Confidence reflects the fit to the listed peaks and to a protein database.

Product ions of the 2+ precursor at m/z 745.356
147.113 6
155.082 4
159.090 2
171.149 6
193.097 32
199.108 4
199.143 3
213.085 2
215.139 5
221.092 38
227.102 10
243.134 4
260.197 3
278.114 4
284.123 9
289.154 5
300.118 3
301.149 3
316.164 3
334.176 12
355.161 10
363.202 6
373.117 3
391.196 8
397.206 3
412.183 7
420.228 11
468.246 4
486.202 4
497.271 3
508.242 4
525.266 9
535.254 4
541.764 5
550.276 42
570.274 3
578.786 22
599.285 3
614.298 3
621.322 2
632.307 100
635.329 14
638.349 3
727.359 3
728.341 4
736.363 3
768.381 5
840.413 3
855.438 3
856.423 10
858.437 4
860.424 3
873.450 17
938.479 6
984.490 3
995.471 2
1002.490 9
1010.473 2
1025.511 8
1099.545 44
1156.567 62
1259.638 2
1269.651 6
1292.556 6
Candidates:
- ETSFSGLSLEEYK - 0.90
Chemical formula: C66H100N14O25 | Intensity explained: 5% | Bonds covered: 5 of 12 | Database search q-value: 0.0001 | Source protein: Ubiquinol-cytochrome c reductase complex assembly factor 2 (UQCC2, Q3SZ13)
Annotation: y9 (1025.51); y1 (147.11); y8 (938.48); y6 (768.38); parent-H2O 2+ (736.36); b3-H2O (300.12); y11 (1259.64); b2-H2O (213.09)
Apparently also in the isolation window: GYLGPEQLPDC[Carbamidomethyl]LK (2+, m/z 745.37): b2 (221.09); y2 (260.20); b3 (334.18); b4 (391.20); y3 (420.23); y4 (535.25); y5 (632.31); b8 (858.44); y7 (873.45); y8 (1002.49); y9 (1099.55); y10 (1156.57); y11 (1269.65)

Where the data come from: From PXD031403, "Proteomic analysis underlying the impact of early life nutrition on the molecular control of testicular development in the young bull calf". Sample origin: Bos taurus. Conditions of this sample: material: testes parenchyma. Enzymatic digestion was performed using trypsin. Instrument: Q Exactive; fragmentation: HCD.